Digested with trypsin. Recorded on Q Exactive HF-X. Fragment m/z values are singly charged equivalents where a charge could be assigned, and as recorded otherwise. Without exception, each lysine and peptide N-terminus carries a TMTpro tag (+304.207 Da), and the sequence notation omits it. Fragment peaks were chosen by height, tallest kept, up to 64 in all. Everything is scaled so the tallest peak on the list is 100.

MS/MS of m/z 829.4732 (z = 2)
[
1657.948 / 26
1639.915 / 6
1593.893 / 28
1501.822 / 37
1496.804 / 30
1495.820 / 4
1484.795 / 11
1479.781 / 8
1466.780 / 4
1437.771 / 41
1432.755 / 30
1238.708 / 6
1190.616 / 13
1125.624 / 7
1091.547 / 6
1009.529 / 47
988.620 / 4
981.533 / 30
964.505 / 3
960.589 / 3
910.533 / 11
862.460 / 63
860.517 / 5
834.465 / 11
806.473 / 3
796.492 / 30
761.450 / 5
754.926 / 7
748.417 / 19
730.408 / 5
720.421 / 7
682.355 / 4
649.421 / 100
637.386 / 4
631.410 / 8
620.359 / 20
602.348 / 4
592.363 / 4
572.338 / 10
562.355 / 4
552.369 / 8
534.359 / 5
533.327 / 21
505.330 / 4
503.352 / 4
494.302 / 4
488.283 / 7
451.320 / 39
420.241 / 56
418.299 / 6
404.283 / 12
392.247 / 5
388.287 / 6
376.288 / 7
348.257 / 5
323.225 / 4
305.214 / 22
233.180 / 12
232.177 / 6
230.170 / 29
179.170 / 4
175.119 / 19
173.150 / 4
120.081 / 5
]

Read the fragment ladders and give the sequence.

The precursor has m/z 829.4732 and charge 2+, which gives a neutral mass of 1656.932 Da.

y series, C-terminal residue first, counted from water plus a proton (19.018):
y1 451.320: +432.302 = K(+304.21)
y2 552.369: +101.049 = T
y3 649.421: +97.052 = P
y4 796.492: +147.071 = F
y5 910.533: +114.041 = N
y7 1125.624: +215.091 = a gap that fits N + T, or Q + S (order open)
y8 1238.708: +113.084 = L/I
Subtract the last y ion from the whole peptide (MH+): 419.23 = D with the terminal +304.21

b fragments, read from the N-terminus, starting with one proton (1.007):
b1 420.241: +419.234 = D with the terminal +304.21
b2 533.327: +113.086 = L/I
b3 620.359: +87.032 = S
b4 748.417: +128.058 = Q
b5 862.460: +114.043 = N
b6 1009.529: +147.069 = F
From the last b ion to the whole peptide (MH+, less water): 630.40 = a gap, not read here

DLSQNFPTK matches; calculated mass 1656.933 Da. The masses do not tell L from I, so that choice is not read from the ladders.

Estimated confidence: confident, 99%
Peak labels: 120.08 = imm(F); 305.21 = tag ion; 392.25 = a1; 420.24 = b1; 451.32 = y1; 505.33 = a2; 533.33 = b2; 534.36 = y2-H2O; 552.37 = y2; 592.36 = a3; 602.35 = b3-H2O; 620.36 = b3; 631.41 = y3-H2O; 649.42 = y3; 720.42 = a4; 730.41 = b4-H2O; 748.42 = b4; 796.49 = y4; 834.47 = a5; 862.46 = b5; 910.53 = y5; 981.53 = a6; 1009.53 = b6; 1125.62 = y7; 1238.71 = y8; 1657.95 = precursor